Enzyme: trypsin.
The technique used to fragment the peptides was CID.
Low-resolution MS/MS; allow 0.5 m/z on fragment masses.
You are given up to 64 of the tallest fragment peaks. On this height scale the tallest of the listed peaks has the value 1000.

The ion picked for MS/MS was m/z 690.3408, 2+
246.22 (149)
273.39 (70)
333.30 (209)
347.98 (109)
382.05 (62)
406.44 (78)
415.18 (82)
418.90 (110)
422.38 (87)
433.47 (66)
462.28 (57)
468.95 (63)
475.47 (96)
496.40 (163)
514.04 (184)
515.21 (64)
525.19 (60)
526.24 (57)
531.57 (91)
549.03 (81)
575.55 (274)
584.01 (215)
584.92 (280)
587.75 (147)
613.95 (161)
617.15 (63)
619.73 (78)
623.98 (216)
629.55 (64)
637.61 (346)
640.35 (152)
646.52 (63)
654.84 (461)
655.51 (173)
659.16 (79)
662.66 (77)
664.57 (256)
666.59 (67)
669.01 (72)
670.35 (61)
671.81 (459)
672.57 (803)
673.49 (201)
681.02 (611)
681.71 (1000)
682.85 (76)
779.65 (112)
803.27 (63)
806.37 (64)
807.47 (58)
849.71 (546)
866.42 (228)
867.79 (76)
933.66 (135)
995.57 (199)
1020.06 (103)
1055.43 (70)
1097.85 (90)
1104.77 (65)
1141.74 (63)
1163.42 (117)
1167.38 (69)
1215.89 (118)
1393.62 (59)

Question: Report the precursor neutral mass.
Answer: It comes to 1378.667 Da, via (m/z − 1.00728) × 2.

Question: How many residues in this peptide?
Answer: Residue count: 13.

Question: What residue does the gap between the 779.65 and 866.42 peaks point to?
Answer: Observed difference: 86.77. Matching residue: serine (S). Residue mass: 87.03.

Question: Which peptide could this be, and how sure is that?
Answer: LVATESGM(+15.99)ELGEK [very high]

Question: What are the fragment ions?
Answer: 681.71 [prec-18(2+)]; 575.55 [y(5)]; 866.42 [y(8)]; 333.30 [y(3)]; 995.57 [y(9)]; 496.40 [b(5)-18]; 640.35 [b(7)-18]; 779.65 [y(7)]; 549.03 [y(10)(2+)]; 1104.77 [b(11)]

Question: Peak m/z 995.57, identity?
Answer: The peak at m/z 995.57 is the ion y(9), which here means the last 9 residues (ESGMELGEK), charge 1+.